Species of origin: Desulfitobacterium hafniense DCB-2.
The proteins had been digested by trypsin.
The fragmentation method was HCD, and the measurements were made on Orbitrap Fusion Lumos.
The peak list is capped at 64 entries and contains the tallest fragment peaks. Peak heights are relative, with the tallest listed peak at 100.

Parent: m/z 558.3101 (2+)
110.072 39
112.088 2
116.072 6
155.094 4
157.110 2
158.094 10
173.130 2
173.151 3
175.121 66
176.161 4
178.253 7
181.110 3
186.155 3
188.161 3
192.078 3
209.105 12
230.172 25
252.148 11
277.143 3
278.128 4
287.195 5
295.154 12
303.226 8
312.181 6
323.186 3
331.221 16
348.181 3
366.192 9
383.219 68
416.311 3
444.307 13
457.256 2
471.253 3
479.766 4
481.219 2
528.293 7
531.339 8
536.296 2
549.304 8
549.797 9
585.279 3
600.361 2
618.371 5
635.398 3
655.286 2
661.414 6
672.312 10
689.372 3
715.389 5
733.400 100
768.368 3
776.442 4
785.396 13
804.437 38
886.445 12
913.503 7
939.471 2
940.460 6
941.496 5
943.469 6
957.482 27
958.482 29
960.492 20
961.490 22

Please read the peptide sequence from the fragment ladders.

The neutral mass of the precursor (m/z 558.3101, 2+) is 1114.606 Da.

y series, C-terminal end first, starting from the mass of water plus a proton (19.018):
y1 175.121: +156.103 = R
y2 312.181: +137.060 = H
y3 383.219: +71.038 = A
y5 585.279: +202.060 = a gap consistent with A + M, or D + S
y6 672.312: +87.033 = S
y7 785.396: +113.084 = L/I
Step from the final y ion to the whole peptide (MH+): 330.22 = T with the terminal +229.16

b fragments, read from the N-terminus, starting with one proton (1.007):
b1 331.221: +330.214 = T with the terminal +229.16
b2 444.307: +113.086 = L/I
b3 531.339: +87.032 = S
b4 618.371: +87.032 = S
b5 733.400: +115.029 = D
b6 804.437: +71.037 = A
b7 941.496: +137.059 = H
Step from the last b ion to MH+ less water: 156.11 = R

Peptide match (tmt)-TLSSDAHR; calc. mass 1114.593 Da. The masses do not tell L from I, so that choice is not read from the ladders.

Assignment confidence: firm
Fragment annotation: imm. H at 110.072 | imm. R-NH3 at 112.088 | y1-H2O at 157.110 | y1-NH3 at 158.094 | y1 at 175.121 | int. AH-CO at 181.110 | int. AH at 209.105 | whole tag at 230.172 | y2-NH3 at 295.154 | a1 at 303.226 | y2 at 312.181 | b1 at 331.221 | y3-NH3 at 366.192 | y3 at 383.219 | a2 at 416.311 | b2 at 444.307 | b7 2+ at 471.253 | y4-NH3 at 481.219 | b3 at 531.339 | prec-H2O 2+ at 549.304 | prec-NH3 2+ at 549.797 | y5 at 585.279 | b4-H2O at 600.361 | b4 at 618.371 | y6-NH3 at 655.286 | y6 at 672.312 | b5-H2O at 715.389 | b5 at 733.400 | y7-NH3 at 768.368 | a6 at 776.442 | y7 at 785.396 | b6 at 804.437 | a7 at 913.503 | b7 at 941.496